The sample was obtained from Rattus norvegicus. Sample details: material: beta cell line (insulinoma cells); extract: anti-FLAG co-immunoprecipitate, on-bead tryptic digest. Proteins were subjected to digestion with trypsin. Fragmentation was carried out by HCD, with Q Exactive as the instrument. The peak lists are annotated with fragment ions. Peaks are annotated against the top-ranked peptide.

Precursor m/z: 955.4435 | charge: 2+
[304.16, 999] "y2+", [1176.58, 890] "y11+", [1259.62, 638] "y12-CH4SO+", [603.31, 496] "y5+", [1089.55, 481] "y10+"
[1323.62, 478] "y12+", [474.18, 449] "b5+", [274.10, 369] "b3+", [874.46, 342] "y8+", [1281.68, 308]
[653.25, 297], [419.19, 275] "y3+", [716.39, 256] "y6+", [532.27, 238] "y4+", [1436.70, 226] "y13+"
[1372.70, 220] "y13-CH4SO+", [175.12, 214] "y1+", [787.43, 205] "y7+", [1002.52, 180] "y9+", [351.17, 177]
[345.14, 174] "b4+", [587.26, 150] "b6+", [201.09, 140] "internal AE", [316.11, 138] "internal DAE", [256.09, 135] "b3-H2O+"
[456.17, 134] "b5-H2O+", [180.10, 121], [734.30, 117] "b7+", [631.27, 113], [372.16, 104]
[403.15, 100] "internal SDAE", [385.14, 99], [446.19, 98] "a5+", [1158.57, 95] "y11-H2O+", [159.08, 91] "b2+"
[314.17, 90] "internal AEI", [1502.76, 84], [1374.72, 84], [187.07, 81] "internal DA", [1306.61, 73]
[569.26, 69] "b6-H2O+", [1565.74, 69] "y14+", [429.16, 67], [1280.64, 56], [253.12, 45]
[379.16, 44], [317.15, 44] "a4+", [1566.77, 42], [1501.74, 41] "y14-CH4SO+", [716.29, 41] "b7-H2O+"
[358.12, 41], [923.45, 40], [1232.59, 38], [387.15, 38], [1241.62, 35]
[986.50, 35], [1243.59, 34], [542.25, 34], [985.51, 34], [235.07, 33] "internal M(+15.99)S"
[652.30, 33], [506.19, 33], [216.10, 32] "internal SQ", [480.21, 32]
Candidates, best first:
#1 ASDAEIM(+15.99)SSQSALALDER (prob. 0.99)
Modifications: oxidation on M7 | Calculated monoisotopic mass: 1908.8735 Da | Matched intensity: 80% | Source protein: Microtubule-associated protein 1B (Map1b, P15205) | Measured neutral mass: 1908.872 Da | Residues the ladder does not order: A1-S2